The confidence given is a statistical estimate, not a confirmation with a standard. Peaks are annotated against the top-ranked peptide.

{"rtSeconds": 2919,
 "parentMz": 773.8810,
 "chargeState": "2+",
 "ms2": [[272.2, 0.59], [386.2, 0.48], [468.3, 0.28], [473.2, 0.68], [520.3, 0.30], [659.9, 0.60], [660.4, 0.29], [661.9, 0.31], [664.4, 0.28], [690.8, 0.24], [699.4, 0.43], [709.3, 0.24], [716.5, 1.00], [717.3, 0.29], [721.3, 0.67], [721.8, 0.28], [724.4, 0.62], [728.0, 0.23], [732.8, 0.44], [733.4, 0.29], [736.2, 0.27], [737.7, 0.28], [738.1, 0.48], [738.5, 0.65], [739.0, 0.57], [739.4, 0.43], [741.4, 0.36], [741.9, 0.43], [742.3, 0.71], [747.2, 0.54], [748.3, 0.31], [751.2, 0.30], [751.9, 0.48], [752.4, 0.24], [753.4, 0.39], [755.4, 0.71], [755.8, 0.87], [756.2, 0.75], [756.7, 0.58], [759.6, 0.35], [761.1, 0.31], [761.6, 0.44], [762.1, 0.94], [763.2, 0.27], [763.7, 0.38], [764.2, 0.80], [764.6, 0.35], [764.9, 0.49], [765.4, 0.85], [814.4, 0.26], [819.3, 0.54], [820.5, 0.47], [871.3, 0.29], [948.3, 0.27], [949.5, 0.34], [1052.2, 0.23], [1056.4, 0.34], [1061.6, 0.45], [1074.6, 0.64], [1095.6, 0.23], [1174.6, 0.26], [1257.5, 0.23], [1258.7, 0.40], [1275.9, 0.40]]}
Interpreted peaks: y2 +PR (272.2), y3 +N (386.2), y4 +S (473.2), y6 +LI (699.4), y9 +DSC[Carbamidomethyl] (1061.6), y10 +L (1174.6), b10 (1074.6), b5-H2O (468.3), b12-H2O (1257.5), a7 (660.4), precursor-H2O^2 (764.9)
Proposed peptides:
1) GSEVLDSC[Carbamidomethyl]LISNPR | 0.90
Modified residues: carbamidomethylation on C8; Formula: C63H107N19O24S; Calculated mass: 1545.7457 Da; Explained intensity: 17%; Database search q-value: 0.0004

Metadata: Source organism: Arabidopsis thaliana. Experimental condition: strain: Col-0; material: seedlings; time: 12 days growth; extract: Strep-Tactin affinity purification of TST-AGO1 complexes. Proteins were digested with trypsin. The mass spectrometer used was Orbitrap Fusion, with CID as the fragmentation method. Low-resolution MS/MS; allow 0.5 m/z on fragment masses.